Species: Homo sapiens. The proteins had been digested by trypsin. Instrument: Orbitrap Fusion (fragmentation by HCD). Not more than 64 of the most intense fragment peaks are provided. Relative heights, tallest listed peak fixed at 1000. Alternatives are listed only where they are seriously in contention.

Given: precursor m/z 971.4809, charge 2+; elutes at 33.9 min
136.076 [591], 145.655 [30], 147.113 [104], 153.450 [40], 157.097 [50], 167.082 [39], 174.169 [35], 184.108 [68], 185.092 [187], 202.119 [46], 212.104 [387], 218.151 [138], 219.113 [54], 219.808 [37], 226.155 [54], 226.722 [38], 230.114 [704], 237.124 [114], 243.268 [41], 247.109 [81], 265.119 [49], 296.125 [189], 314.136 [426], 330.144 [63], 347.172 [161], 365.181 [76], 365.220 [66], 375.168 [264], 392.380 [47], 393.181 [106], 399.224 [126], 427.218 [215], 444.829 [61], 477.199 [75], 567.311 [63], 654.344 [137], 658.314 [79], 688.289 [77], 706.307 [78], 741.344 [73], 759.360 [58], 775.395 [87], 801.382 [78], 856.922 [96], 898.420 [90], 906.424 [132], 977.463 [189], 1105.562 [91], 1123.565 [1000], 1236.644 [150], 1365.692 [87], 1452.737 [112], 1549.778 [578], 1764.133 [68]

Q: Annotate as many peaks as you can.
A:
- 147.113: y1
- 218.151: y2
- 365.220: y3
- 567.311: y5
- 654.344: y6
- 898.420: y8
- 1123.565: y10
- 1236.644: y11
- 1365.692: y12
- 1452.737: y13
- 1549.778: y14
- 775.395: y14++
- 856.922: y15++
- 230.114: b3
- 393.181: b4
- 706.307: b7
- 1105.562: y10-H2O
- 212.104: b3-H2O
- 375.168: b4-H2O
- 688.289: b7-H2O
- 801.382: b8-H2O
- 202.119: a3
- 365.181: a4
- 157.097: PS-CO internal
- 167.082: PS-H2O internal
- 185.092: PS internal
- 219.113: FA internal
- 226.155: PK internal
- 237.124: TY-CO internal
- 247.109: TY-H2O internal
- 265.119: TY internal
- 296.125: PSE-H2O internal
- 314.136: PSE internal
- 427.218: PSEI internal
- 477.199: YPSE internal
- 136.076: Y immonium

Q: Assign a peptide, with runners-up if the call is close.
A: GATYPSEIPKEDSTTFAK
Conf.: 0.99
Alternatives: none in contention

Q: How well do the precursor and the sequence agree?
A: m/z (calc) = 971.4756; error = +5.4 ppm.

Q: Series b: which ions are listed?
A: b3, b4 and b7.

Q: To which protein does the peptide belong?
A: LIM domain only protein 7 (LMO7, Q8WWI1), residues 835 to 852.